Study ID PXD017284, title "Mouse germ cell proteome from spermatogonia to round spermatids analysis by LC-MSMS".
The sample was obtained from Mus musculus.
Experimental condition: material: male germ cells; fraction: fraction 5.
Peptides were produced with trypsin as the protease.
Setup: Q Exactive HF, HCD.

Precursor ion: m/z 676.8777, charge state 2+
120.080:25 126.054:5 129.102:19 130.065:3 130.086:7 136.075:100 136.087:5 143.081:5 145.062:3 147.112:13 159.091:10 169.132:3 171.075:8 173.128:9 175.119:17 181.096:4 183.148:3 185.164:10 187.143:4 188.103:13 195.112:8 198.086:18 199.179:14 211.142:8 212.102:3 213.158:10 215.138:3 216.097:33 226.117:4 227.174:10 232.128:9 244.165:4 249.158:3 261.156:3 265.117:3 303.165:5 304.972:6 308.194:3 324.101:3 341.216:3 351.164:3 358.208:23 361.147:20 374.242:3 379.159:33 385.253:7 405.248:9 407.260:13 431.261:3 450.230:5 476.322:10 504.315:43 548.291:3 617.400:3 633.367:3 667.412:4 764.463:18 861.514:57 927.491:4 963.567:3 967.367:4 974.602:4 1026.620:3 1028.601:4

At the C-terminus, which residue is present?
Lysine [K].

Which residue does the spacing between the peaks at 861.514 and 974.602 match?
The gap is 113.088, which matches leucine or isoleucine (L/I), residue mass 113.084.

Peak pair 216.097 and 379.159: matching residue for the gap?
gap=163.062; residue=tyrosine (Y); residue mass=163.063

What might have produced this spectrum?
#1 NTYLPPPLVPNK | 99%

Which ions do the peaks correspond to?
129.10  y1-H2O+
130.09  y1-NH3+
136.08  immonium Y
147.11  y1+
183.15  LP-CO internal
185.16  LV-CO internal
188.10  a2+
195.11  PP internal
198.09  b2-H2O+
211.14  LP internal
212.10  PN internal
213.16  LV internal
216.10  b2+
261.16  y2+
265.12  TY internal
308.19  LPP internal
351.16  a3+
358.21  y3+
361.15  b3-H2O+
379.16  b3+
405.25  LPPP internal
407.26  PPLV internal
431.26  y8++
504.32  PPPLV internal
667.41  y6+
764.46  y7+
861.51  y8+
974.60  y9+

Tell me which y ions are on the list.
y1, y2, y3, y6, y7, y8 and y9.

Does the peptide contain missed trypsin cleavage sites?
No missed cleavages.

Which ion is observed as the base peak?
Assignment for m/z 136.075: immonium Y, i.e. the immonium ion of tyrosine.